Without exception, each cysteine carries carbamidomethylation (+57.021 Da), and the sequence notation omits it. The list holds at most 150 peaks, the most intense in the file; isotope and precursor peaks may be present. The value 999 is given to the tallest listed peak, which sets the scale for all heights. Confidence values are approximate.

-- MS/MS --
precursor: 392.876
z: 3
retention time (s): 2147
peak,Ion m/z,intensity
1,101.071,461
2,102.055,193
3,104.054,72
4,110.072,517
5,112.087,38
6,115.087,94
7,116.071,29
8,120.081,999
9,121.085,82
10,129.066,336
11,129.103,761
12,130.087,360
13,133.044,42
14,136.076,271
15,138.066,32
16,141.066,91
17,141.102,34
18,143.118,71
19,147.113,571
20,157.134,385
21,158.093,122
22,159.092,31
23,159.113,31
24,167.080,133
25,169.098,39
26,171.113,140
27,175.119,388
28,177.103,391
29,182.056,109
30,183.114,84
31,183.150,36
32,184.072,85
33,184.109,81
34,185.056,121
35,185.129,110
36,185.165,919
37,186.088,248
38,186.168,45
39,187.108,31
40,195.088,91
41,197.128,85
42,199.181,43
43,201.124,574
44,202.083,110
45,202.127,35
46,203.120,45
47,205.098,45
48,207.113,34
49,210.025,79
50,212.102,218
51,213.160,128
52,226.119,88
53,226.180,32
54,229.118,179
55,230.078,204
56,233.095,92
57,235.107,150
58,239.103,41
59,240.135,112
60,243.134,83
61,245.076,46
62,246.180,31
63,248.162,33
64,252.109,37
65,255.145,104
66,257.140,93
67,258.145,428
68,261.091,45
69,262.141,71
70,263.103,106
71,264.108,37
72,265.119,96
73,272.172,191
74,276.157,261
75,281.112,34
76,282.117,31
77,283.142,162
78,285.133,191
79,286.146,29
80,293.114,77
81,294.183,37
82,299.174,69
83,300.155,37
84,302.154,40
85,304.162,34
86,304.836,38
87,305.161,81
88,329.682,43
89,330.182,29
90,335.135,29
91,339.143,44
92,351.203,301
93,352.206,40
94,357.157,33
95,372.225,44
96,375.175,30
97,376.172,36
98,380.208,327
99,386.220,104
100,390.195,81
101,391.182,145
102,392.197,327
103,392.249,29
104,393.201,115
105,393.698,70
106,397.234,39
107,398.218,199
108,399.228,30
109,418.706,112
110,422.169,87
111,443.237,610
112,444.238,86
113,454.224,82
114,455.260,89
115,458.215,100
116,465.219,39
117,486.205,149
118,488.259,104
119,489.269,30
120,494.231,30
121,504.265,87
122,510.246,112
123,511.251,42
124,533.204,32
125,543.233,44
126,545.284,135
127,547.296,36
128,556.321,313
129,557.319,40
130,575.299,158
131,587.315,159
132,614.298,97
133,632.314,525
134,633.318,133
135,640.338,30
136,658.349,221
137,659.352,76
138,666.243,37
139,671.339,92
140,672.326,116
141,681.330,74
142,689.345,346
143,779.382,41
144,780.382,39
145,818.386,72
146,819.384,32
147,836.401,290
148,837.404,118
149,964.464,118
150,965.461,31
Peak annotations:
m/z 110.072: Imm-H
m/z 120.081: Imm-F
m/z 121.085: Imm-F isotope
m/z 129.103: y1-H2O
m/z 130.087: y1-NH3
m/z 147.113: y1
m/z 185.165: a2
m/z 186.088: internal GAG
m/z 186.168: a2 isotope
m/z 213.160: b2
m/z 252.109: internal GHG
m/z 264.108: internal SGH-H2O
m/z 282.117: internal SGH
m/z 294.183: y2
m/z 299.174: internal IGAG
m/z 339.143: internal SGHG
m/z 351.203: y3
m/z 352.206: y3 isotope
m/z 390.195: y7^2
m/z 418.706: y8^2
m/z 454.224: y9^2
m/z 488.259: y4
m/z 545.284: y5
m/z 614.298: y6-H2O
m/z 632.314: y6
m/z 633.318: y6 isotope
m/z 779.382: y7
m/z 780.382: y7 isotope
m/z 818.386: y8-H2O
m/z 819.384: y8-H2O isotope
m/z 836.401: y8
m/z 837.404: y8 isotope
m/z 964.464: y10
m/z 965.461: y10 isotope
Proposed peptide: VIGAGFSGHGFK
Chance of being right: 99%
Modifications: none
Formula: C55H81N15O14
Calculated monoisotopic mass: 1175.6087 Da
Explained intensity: 35%
Cleavages seen: 10 of 11
Protein: Peroxisomal sarcosine oxidase (PIPOX, Q9P0Z9)
Protein positions: 341-352
Protein's organism: Homo sapiens
Measured neutral mass: 1175.606 Da

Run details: Taxon: Homo sapiens. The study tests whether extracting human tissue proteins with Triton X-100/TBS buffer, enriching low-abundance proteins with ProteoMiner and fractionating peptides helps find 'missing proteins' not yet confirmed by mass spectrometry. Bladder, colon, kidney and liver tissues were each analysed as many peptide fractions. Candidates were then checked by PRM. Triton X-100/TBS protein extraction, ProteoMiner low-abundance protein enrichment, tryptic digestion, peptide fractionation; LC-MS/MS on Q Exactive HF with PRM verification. Experimental condition: material: liver tissue; method: LC-MS/MS, Q Exactive HF. Fragmentation = HCD.